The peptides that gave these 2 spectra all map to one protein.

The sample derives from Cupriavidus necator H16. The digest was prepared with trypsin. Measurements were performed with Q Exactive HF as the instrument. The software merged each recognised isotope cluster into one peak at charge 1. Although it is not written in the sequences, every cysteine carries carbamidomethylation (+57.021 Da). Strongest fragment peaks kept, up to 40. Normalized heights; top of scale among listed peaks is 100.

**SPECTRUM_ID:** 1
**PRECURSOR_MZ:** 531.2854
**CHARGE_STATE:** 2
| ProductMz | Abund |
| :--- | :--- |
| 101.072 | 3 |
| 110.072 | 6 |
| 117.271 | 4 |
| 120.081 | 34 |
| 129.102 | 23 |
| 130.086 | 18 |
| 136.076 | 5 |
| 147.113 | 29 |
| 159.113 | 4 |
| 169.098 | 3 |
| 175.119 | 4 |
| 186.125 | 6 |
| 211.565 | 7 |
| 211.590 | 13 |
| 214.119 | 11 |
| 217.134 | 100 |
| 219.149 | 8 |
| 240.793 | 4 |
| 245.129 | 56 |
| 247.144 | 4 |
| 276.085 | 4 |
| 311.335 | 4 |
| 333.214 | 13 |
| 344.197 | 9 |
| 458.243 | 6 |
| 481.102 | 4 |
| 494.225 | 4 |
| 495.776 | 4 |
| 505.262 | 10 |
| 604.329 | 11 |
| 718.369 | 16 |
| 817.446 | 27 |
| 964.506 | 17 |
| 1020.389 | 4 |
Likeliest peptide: PFVNVGDSVK [99%]
Peak assignments: a2 at 217.13 | b2 at 245.13 | imm(F) at 120.08 | y1 at 147.11 | y8 at 817.45 | y1-H2O at 129.10 | y1-NH3 at 130.09 | y9 at 964.51 | y7 at 718.37 | y3 at 333.21 | y6 at 604.33 | int(VN) at 214.12 | y5 at 505.26 | b3 at 344.20 | int(FV-CO) at 219.15 | int(VN-CO) at 186.13 | b4 at 458.24 | int(FV) at 247.14

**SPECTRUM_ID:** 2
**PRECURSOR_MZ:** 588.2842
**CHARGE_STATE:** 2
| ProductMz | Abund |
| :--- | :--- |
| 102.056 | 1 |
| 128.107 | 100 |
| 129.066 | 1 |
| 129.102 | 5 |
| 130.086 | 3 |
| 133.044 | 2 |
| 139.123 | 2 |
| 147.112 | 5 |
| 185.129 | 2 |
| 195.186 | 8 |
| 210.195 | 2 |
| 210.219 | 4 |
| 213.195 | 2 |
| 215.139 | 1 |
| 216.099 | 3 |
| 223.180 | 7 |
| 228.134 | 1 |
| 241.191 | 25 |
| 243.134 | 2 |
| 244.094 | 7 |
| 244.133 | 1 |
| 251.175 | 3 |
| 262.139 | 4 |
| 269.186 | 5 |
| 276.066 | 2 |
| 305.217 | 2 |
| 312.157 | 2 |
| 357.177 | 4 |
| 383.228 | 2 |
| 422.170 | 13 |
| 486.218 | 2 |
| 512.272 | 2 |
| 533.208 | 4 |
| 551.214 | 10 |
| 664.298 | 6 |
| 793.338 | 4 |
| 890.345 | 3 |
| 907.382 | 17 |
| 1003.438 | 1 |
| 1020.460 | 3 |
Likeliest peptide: (+42.01)-LLNEIECDK [85%] or anything else [15%]
Peak assignments: a1 at 128.11 | a2 at 241.19 | y7 at 907.38 | y3 at 422.17 | y4 at 551.21 | int(NE) at 244.09 | y5 at 664.30 | y1-H2O at 129.10 | y1 at 147.11 | b2 at 269.19 | y6 at 793.34 | y4-H2O at 533.21 | y2 at 262.14 | int(LNE) at 357.18 | y8 at 1020.46 | b2-H2O at 251.18 | y1-NH3 at 130.09 | int(NE-CO) at 216.10 | int(EI) at 243.13 | b3 at 383.23 | imm(C(cam)) at 133.04 | b4 at 512.27 | int(NEIE) at 486.22 | int(CD) at 276.07 | y8-NH3 at 1003.44 | int(EI-CO) at 215.14 | int(LN) at 228.13 | imm(E) at 102.06

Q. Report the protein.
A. Biotin carboxyl carrier protein of acetyl-CoA carboxylase (accB, Q0K6X5).

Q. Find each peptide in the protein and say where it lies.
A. PFVNVGDSVK (100-109), LLNEIECDK (122-130).

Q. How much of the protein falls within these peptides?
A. 12% (19 of 155 residues).